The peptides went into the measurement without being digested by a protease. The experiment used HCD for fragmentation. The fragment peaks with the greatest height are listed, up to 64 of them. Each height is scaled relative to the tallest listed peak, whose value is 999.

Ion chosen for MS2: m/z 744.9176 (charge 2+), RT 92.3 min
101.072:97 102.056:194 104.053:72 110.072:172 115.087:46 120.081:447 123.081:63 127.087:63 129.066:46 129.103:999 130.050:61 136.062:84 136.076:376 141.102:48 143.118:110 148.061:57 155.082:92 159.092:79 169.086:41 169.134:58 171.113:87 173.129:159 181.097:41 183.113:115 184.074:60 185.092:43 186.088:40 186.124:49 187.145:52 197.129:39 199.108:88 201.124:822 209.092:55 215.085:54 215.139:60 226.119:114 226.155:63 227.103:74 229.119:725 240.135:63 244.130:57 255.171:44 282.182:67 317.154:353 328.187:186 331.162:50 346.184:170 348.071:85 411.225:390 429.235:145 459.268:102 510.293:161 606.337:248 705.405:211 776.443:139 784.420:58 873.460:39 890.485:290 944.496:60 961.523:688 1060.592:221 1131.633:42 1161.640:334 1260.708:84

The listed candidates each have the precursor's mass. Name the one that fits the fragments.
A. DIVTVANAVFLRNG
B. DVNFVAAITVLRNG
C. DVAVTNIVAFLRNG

Answer: A
Matched b and y ions stand at 14 for A, 2 for B and 4 for C.

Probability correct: 99%
Labelled peaks:
| m/z | ion |
|---|---|
| 346.184 | y3 |
| 459.268 | y4 |
| 606.337 | y5 |
| 705.405 | y6 |
| 776.443 | y7 |
| 890.485 | y8 |
| 961.523 | y9 |
| 1060.592 | y10 |
| 1161.640 | y11 |
| 1260.708 | y12 |
| 229.119 | b2 |
| 328.187 | b3 |
| 429.235 | b4 |
| 784.420 | b8 |
| 873.460 | y8-NH3 |
| 944.496 | y9-NH3 |
| 411.225 | b4-H2O |
| 510.293 | b5-H2O |
| 201.124 | a2 |
| 143.118 | int. VA-CO |
| 171.113 | int. VA |
| 186.088 | int. AN |
| 120.081 | imm(F) |